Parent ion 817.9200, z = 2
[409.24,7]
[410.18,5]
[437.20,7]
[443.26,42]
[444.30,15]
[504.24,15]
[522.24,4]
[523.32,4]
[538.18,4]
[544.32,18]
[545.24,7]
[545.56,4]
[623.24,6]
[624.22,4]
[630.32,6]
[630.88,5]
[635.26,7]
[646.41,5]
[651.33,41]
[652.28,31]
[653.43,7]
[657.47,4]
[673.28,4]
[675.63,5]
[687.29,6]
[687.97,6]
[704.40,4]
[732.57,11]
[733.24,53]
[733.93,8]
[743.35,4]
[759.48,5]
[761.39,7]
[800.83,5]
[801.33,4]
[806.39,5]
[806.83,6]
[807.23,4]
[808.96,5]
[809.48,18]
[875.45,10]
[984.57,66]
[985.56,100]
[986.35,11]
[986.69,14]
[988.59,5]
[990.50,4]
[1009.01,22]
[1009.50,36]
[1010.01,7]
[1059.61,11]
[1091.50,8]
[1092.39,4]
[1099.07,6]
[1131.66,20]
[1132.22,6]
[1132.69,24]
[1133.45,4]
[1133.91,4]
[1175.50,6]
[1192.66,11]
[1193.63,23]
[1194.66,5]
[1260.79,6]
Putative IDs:
* FDIQFPETLTPAQK, confident
PTMs: none; Monoisotopic mass: 1633.8352 Da; Explained intensity: 31%; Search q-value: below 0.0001; Source protein: J domain-containing protein (AB1Y20_000910, A0AB34K804); Protein positions: 297-310; Species: Prymnesium parvum; Measured neutral mass: 1633.825 Da; Residues whose order the peaks leave open: F1-I3, P6-T8, P11-K14
Peak identities:
[409.24,7] ?
[410.18,5] ?
[437.20,7] ?
[443.26,42] y4
[444.30,15] ?
[504.24,15] b4
[522.24,4] ?
[523.32,4] ?
[538.18,4] ?
[544.32,18] y5
[545.24,7] y5+i
[545.56,4] ?
[623.24,6] a5
[624.22,4] ?
[630.32,6] y11^2
[630.88,5] ?
[635.26,7] ?
[646.41,5] ?
[651.33,41] b5
[652.28,31] ?
[653.43,7] ?
[657.47,4] y6
[673.28,4] ?
[675.63,5] ?
[687.29,6] ?
[687.97,6] ?
[704.40,4] ?
[732.57,11] ?
[733.24,53] ?
[733.93,8] ?
[743.35,4] ?
[759.48,5] ?
[761.39,7] ?
[800.83,5] ?
[801.33,4] ?
[806.39,5] ?
[806.83,6] ?
[807.23,4] ?
[808.96,5] p-H2O^2
[809.48,18] ?
[875.45,10] ?
[984.57,66] y9
[985.56,100] ?
[986.35,11] ?
[986.69,14] ?
[988.59,5] ?
[990.50,4] ?
[1009.01,22] ?
[1009.50,36] ?
[1010.01,7] ?
[1059.61,11] ?
[1091.50,8] b9
[1092.39,4] b9+i
[1099.07,6] ?
[1131.66,20] y10
[1132.22,6] ?
[1132.69,24] ?
[1133.45,4] ?
[1133.91,4] ?
[1175.50,6] b10-NH3
[1192.66,11] b10
[1193.63,23] ?
[1194.66,5] ?
[1260.79,6] ?

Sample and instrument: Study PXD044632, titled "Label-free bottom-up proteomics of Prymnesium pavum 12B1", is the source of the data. Sampled organism(s): Prymnesium parvum. Sample conditions: strain: 12B1; material: lyophilized cell pellet; extract: tryptic peptides (urea/SDS lysate). Protein cleavage by trypsin. Instrument: Orbitrap Fusion (fragmentation by CID). Fragment tolerance: 0.5 m/z.